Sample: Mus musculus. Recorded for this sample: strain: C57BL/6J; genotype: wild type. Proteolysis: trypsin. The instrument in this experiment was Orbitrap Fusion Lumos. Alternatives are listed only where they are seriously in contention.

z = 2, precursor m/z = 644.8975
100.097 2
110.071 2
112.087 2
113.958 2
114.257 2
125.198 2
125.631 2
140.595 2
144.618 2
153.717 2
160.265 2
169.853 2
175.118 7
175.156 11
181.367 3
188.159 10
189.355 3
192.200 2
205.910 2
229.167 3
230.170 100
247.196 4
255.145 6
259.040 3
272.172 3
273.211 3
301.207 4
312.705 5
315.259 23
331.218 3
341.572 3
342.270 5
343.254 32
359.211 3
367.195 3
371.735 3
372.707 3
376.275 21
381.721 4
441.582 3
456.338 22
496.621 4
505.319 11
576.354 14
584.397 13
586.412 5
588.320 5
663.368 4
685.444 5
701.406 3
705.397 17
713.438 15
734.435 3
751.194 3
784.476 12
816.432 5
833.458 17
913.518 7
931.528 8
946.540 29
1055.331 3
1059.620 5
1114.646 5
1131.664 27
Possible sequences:
1. (+229.16)-ILQEAEK(+229.16) [99%]
Modified residues: a TMT 6/10/11-plex tag on the N-terminus and a TMT 6/10/11-plex tag on K7 | Explained intensity: 63%
Peaks accounted for: tag ion (230.170); b1 (343.254); y6 (946.540); a1 (315.259); b2 (456.338); y1 (376.275); y5 (833.458); y4 (705.397); b4 (713.438); y3 (576.354); b3 (584.397); b5 (784.476); y2 (505.319); b6 (913.518); a4 (685.444); y5-NH3 (816.432)